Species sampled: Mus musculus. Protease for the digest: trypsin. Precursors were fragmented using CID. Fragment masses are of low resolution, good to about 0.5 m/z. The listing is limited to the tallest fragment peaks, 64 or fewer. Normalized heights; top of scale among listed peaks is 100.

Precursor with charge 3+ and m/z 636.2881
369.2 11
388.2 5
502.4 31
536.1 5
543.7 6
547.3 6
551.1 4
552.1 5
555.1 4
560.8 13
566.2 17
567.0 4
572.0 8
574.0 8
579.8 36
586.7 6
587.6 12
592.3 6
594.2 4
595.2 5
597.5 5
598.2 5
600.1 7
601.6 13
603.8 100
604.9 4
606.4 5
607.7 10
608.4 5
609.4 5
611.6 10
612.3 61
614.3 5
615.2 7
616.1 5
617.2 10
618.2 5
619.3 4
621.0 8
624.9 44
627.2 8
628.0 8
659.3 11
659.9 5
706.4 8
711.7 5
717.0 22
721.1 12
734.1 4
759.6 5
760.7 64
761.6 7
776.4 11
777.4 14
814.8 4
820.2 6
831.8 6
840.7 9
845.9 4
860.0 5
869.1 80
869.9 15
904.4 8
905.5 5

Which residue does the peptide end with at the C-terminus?
R (arginine).

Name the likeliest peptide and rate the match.
GLGC[Carbamidomethyl]SDWKPEAGLS[Phospho]PPR
Match probability: 0.99

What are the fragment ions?
y3 at 369.2, b4 at 388.2, y9^2 at 502.4, y14^3 at 560.8, y10^2 or b10^2 at 566.2, y15^3 at 579.8, b11^2 at 601.6, parent-H3PO4^3 at 603.8, y6-H3PO4 at 608.4, b12-H2O^2 at 621.0, y11^2 at 659.3, y6 at 706.4, y12^2 at 717.0, b14-H3PO4^2 at 721.1, y13^2 at 760.7, b7 at 776.4, y7 at 777.4, y14^2 at 840.7, y15^2 at 869.1, b8 at 904.4

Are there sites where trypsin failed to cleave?
None were missed.

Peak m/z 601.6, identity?
m/z 601.6 is due to b11^2, that is, the first 11 residues (GLGCSDWKPEA), charge 2+.

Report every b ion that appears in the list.
b4, b7, b8 and b11.

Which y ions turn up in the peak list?
y3, y6, y7, y9, y11, y12, y13, y14 and y15.